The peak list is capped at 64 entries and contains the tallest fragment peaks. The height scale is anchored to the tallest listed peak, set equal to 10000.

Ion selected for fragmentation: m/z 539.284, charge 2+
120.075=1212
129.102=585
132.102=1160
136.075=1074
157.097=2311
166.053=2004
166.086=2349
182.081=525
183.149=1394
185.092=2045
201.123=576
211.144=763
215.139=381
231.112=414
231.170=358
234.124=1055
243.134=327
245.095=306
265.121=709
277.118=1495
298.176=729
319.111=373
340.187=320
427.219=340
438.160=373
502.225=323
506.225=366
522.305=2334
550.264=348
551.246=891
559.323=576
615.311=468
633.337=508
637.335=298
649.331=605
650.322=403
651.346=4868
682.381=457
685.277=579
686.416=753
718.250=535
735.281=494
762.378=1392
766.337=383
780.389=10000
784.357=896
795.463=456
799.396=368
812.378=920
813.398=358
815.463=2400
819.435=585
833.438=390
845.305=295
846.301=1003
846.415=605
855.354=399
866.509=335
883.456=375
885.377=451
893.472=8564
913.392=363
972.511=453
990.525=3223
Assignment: SPLEESRIF
Conf.: 0.99
Lower-ranked matches: n/a
Modifications: none
Formula: C48H76N12O16
Peak labels: 157.097 (a2) | 166.086 (y1) | 183.149 (int. PL-CO) | 185.092 (b2) | 211.144 (int. PL) | 215.139 (int. LE-CO) | 243.134 (int. LE) | 298.176 (b3) | 340.187 (int. PLE) | 427.219 (b4) | 502.225 (int. EESR) | 522.305 (y4) | 633.337 (y5-H2O) | 651.346 (y5) | 762.378 (y6-H2O) | 780.389 (y6) | 799.396 (b7) | 893.472 (y7) | 972.511 (y8-H2O) | 990.525 (y8)

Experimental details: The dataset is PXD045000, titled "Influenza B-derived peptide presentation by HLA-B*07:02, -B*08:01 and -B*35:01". Sample origin: Homo sapiens. Recorded for this sample: strain: C1R.B*35:01; material: B-lymphoblastoid cells; genotype: transfected with HLA-B*35:01; treatment: uninfected; extract: HLA class I peptides immunopurified with W6/32 antibody; fraction: pool 2. Sample preparation did not include digestion with a protease. Recorded on Q Exactive.